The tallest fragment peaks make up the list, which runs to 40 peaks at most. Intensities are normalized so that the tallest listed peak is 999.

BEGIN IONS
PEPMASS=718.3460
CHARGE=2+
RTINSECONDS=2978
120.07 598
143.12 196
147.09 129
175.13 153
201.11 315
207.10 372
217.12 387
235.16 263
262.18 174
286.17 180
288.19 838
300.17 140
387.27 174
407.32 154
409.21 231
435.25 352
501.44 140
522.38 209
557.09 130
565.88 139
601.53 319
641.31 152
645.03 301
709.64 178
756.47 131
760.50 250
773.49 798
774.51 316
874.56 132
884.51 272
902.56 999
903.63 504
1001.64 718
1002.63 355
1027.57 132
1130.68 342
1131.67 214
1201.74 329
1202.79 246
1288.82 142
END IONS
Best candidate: FSAEVEGGHLFDK - confident, 99%
Modified residues: none
Cleavages seen: 10 of 12
Protein's organism: Toxoplasma gondii
Precursor neutral mass: 1434.677 Da
Order not shown by the fragments: G7-H9
Assignments: 147.09 -> y1; 207.10 -> a2; 217.12 -> b2-H2O; 235.16 -> b2; 262.18 -> y2; 288.19 -> b3-H2O; 387.27 -> y7++; 407.32 -> a4; 409.21 -> y3; 435.25 -> b4; 501.44 -> y9++; 522.38 -> y4; 557.09 -> y10-H2O++; 565.88 -> y10++; 601.53 -> y11++; 645.03 -> y12++; 709.64 -> prec-H2O++; 756.47 -> y7-NH3; 773.49 -> y7; 774.51 -> y7 isotope; 884.51 -> y8-H2O; 902.56 -> y8; 903.63 -> y8 isotope; 1001.64 -> y9; 1002.63 -> y9 isotope; 1027.57 -> b10; 1130.68 -> y10; 1131.67 -> y10 isotope; 1201.74 -> y11; 1202.79 -> y11 isotope; 1288.82 -> y12

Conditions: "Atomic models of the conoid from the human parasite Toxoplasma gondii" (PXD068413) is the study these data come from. The analysed material came from Toxoplasma gondii. The peptides result from digestion with trypsin. Data were collected on Orbitrap Eclipse. Fragment masses are of low resolution, good to about 0.5 m/z.